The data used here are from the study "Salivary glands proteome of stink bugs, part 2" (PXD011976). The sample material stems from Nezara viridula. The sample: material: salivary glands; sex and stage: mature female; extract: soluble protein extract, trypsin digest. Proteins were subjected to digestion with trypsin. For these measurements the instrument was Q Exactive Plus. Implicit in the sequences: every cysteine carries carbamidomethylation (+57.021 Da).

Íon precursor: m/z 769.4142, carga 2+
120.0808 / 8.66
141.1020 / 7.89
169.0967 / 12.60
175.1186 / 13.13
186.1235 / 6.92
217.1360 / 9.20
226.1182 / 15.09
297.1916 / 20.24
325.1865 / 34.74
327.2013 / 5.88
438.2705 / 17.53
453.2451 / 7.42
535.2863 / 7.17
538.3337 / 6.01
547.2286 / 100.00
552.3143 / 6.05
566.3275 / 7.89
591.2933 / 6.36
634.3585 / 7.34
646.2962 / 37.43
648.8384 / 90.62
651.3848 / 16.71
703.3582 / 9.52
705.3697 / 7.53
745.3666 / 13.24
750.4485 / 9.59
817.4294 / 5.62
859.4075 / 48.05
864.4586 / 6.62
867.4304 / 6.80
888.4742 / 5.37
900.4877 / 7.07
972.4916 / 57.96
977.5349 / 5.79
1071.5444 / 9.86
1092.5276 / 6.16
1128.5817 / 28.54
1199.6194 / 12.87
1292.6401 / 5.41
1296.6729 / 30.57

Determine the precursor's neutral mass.
A neutral mass of 1536.814 Da follows from (m/z − 1.00728) × 2.

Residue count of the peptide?
It has 15 residues.

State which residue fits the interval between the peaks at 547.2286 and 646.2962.
The difference is 99.0676, which corresponds to valine (V), residue mass 99.0684.

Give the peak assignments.
y1 +R = 175.1186 | y4 +PCD = 547.2286 | y5 +V = 646.2962 | y6 +V = 745.3666 | y7 +N = 859.4075 | y8 +L = 972.4916 | y10 +GV = 1128.5817 | y11 +A = 1199.6194 | y12 +P = 1296.6729 | y12^2 = 648.8384 | b7 = 566.3275 | a7 = 538.3337 | internal PA-CO = 141.1020 | internal PA = 169.0967 | internal PAG = 226.1182 | internal PAGV = 325.1865 | internal VLN = 327.2013 | internal PAGVL = 438.2705 | internal PAGVLN = 552.3143

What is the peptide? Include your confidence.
{"AGIPAGVLNVVPCDR": "almost certain, 99%"}

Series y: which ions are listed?
y1, y4, y5, y6, y7, y8, y10, y11 and y12.

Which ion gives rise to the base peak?
The peak at m/z 547.2286 belongs to y4, i.e. the last 4 residues (PCDR), charge 1+.

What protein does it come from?
Aldehyde dehydrogenase domain-containing protein (NEZAVI_LOCUS4236, A0A9P0EGN5), residues 219 to 233.

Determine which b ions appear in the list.
b7.